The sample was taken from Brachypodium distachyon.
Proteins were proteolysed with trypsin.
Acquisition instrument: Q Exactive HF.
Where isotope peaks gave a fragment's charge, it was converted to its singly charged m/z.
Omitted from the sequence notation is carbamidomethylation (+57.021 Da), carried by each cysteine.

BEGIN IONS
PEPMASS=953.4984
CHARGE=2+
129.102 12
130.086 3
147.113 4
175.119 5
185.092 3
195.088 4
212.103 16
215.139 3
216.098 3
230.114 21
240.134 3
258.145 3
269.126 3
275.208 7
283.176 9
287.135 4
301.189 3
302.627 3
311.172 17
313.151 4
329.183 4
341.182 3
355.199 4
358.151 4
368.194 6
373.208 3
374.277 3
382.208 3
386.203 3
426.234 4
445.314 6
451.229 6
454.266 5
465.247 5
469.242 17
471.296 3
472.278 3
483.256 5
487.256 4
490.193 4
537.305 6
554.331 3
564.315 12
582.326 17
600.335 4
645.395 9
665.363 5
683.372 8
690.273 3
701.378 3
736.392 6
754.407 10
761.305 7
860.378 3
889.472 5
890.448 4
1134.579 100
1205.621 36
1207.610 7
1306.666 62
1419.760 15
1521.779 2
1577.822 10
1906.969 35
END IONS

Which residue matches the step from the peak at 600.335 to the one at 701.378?
Gap of 101.043 observed, consistent with residue mass 101.048 for threonine (T).

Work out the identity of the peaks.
{"y10": 1134.579, "y12": 1306.666, "y11": 1205.621, "b3": 230.114, "b6-H2O": 469.242, "b4-H2O": 311.172, "b7-H2O": 582.326, "b3-H2O": 212.103, "y13": 1419.760, "y1-H2O": 129.102, "b9-H2O": 754.407, "y15": 1577.822, "y6": 645.395, "b8-H2O": 683.372, "y2": 275.208, "y4": 445.314, "b5-H2O": 368.194, "y17++": 889.472, "b4": 329.183, "b7": 600.335, "internal-PYND": 490.193, "b6": 487.256, "y1": 147.113, "internal-GTLT": 373.208, "internal-TL": 215.139, "a4": 301.189, "b5": 386.203, "y1-NH3": 130.086, "internal-PYNDAE": 690.273, "internal-TVG": 258.145, "b8": 701.378, "y3": 374.277, "internal-TVG-H2O": 240.134}

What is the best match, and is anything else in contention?
GATVGTLTAPYNDAEAVKK
Confidence in the match: firm, 99%

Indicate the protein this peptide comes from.
Glutamate-1-semialdehyde 2,1-aminomutase, chloroplastic (LOC100845106, I1I8X4), residues 218 to 236.

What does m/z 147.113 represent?
The peak at m/z 147.113 is assigned to y1, which represents the last residue (K), charge 1+.

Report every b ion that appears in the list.
b3, b4, b5, b6, b7 and b8.